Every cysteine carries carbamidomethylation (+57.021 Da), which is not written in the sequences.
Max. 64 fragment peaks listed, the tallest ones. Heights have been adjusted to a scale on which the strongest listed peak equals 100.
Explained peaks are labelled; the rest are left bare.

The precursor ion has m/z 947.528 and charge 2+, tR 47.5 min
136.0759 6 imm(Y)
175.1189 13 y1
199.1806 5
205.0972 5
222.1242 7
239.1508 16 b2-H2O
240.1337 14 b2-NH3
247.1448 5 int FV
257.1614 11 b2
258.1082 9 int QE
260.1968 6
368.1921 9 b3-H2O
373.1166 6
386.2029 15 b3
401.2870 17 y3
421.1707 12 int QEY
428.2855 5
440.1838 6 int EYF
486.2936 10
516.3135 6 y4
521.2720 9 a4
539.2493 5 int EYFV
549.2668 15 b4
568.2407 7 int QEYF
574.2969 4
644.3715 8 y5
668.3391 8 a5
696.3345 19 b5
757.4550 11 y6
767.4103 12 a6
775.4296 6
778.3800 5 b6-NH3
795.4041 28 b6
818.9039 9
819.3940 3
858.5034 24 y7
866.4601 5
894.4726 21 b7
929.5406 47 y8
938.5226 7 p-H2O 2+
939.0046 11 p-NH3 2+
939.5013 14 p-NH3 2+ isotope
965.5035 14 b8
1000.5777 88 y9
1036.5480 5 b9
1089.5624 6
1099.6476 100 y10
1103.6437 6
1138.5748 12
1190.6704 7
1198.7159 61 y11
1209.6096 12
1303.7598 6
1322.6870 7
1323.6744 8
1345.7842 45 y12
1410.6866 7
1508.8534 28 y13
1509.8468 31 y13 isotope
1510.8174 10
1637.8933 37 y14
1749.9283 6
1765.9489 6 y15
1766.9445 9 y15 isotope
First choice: KQEYFVVAATLQDIIR
Probability: 0.99
Modified residues: none; Molecular formula: C87H140N22O25; Explained intensity: 84%

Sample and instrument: Organism: Homo sapiens. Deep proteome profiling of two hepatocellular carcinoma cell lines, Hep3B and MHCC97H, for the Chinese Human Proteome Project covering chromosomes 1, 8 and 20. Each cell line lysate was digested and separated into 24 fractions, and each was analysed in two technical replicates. Sample details: run type: fraction series; strain: Hep3B; material: cells; health: hepatocellular carcinoma; method: Q Exactive, data-dependent LC-MS/MS; fraction: fraction 17. Ions fragmented via HCD.